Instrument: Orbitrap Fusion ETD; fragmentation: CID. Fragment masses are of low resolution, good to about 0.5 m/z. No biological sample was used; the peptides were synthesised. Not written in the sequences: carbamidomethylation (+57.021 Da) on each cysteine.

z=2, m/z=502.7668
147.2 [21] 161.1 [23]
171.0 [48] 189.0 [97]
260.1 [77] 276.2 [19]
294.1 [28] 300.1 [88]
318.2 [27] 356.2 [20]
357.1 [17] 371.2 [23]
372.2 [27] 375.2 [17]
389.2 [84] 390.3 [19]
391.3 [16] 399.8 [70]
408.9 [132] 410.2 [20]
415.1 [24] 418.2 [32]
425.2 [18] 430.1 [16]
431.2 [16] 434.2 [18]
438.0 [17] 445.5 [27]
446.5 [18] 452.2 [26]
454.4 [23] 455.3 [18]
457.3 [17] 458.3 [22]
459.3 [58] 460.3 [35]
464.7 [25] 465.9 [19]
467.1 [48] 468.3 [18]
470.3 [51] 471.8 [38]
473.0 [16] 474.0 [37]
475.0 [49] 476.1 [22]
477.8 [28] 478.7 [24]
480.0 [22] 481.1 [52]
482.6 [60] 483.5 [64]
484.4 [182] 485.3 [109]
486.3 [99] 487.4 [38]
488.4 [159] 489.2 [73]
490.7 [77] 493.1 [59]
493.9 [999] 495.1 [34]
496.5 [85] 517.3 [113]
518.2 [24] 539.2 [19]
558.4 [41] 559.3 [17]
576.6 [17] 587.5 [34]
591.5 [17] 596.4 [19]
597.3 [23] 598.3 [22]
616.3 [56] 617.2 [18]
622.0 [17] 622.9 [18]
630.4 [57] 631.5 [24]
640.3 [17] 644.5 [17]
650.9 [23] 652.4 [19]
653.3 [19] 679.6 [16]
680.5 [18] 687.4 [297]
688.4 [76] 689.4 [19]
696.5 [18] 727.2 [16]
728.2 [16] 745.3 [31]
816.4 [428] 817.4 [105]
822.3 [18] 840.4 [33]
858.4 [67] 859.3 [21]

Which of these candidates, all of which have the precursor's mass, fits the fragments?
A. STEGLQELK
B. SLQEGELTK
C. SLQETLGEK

A: STEGLQELK. Matched b and y ions: 16 for A, 6 for B and 7 for C.

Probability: 99%
Ion assignments: 147.2 y1 | 260.1 y2 | 389.2 y3 | 517.3 y4 | 630.4 y5 | 687.4 y6 | 816.4 y7 | 408.9 y7++ | 189.0 b2 | 318.2 b3 | 616.3 b6 | 745.3 b7 | 858.4 b8 | 371.2 y3-H2O | 372.2 y3-NH3 | 171.0 b2-H2O | 300.1 b3-H2O | 470.3 b5-H2O | 840.4 b8-H2O | 161.1 a2 | 493.9 p-H2O++ | 390.3 y3 M+1 | 518.2 y4 M+1 | 617.2 b6 M+1 | 631.5 y5 M+1 | 688.4 y6 M+1 | 817.4 y7 M+1 | 859.3 b8 M+1